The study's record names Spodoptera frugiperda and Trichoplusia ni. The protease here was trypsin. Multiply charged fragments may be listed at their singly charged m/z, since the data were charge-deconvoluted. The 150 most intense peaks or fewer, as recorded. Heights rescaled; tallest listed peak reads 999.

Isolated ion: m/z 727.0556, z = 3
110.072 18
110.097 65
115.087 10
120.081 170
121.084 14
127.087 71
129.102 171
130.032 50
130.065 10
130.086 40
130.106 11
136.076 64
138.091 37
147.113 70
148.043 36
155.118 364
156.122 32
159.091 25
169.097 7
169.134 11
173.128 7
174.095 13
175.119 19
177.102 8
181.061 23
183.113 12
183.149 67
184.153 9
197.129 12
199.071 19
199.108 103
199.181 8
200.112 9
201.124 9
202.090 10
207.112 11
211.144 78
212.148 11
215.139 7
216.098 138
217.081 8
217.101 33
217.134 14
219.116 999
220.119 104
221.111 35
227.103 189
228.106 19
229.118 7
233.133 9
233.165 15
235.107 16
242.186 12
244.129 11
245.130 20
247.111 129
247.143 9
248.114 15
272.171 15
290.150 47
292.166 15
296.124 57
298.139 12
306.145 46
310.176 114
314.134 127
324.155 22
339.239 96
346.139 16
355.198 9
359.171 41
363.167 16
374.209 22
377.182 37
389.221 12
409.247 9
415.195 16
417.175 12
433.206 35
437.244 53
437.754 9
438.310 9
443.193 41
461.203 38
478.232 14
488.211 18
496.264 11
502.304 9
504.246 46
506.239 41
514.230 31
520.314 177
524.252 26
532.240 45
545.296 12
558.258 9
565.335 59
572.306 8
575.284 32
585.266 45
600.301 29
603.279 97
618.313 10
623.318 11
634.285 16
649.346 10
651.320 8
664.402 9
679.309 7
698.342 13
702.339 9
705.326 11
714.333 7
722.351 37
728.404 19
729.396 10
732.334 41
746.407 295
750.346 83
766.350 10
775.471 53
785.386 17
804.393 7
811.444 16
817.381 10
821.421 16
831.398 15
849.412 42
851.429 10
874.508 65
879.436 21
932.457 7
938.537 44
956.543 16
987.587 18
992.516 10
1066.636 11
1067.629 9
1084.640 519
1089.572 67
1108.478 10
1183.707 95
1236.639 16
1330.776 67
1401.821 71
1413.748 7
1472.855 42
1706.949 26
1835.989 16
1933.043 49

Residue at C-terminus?
Lysine, symbol K.

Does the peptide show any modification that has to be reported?
Yes; oxidation on M1.

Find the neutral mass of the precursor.
It is 2178.145 Da, since (m/z − 1.00728) × 3 gives that value.

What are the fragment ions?
219.12: a2
1084.64: y9
746.41: y6
227.10: int(PE)
520.31: y4
129.10: y1-H2O
120.08: immonium F
247.11: b2
314.13: int(PES)
310.18: y2
220.12: a2 isotope
199.11: int(PE-CO)
603.28: int(PESFAA)
339.24: int(PLK)
1183.71: y10
211.14: int(PL)
1401.82: y12
147.11: y1
183.15: int(PL-CO)
1330.78: y11
874.51: y7
136.08: immonium Y
565.34: int(PLKPE)
296.12: int(PES-H2O)
1933.04: y17
290.15: int(FAA)
306.15: int(SFA)
532.24: int(PESFA)
1472.86: y13
130.09: y1-NH3
461.20: int(PESF)
377.18: int(SFAA)
600.30: int(PEPIY)
1706.95: y15
324.16: int(PEP)
374.21: int(PIY)
228.11: int(PE) isotope
199.07: int(ES-H2O)
987.59: y8
785.39: b8-CH4SO
235.11: int(SF)
821.42: b15-H2O 2+
1835.99: y16
248.11: b2 isotope
292.17: y2-H2O
121.08: immonium F isotope
389.22: int(AAFV)
242.19: int(LK)
197.13: int(VP)
183.11: b2-CH4SO
169.13: int(VP-CO)
1066.64: y9-H2O
207.11: int(SF-CO)
212.15: int(PL) isotope
200.11: int(PE-CO) isotope
184.15: int(PL-CO) isotope
437.75: y7 2+
247.14: int(FV)
355.20: int(KPE)
502.30: y4-H2O
438.31: int(VPLK)
217.08: int(ES)
932.46: b9-CH4SO

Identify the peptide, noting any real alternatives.
M(ox)VPESFAAFVPLKPEPIYK
Reliability: firm, 99%
Close rivals: -

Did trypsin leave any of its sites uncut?
Zero missed sites.

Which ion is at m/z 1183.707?
The peak at m/z 1183.707 is y10: the last 10 residues (VPLKPEPIYK), charge 1+.

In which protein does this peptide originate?
Nuclear cap-binding protein subunit 1 (LOC118273997, A0A9R0ENQ1, Spodoptera frugiperda), residues 470 to 488; the same sequence is also encoded elsewhere (other genes: 2).

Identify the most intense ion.
At m/z 219.116: a2, corresponding to the first 2 residues (MV), charge 1+, minus CO.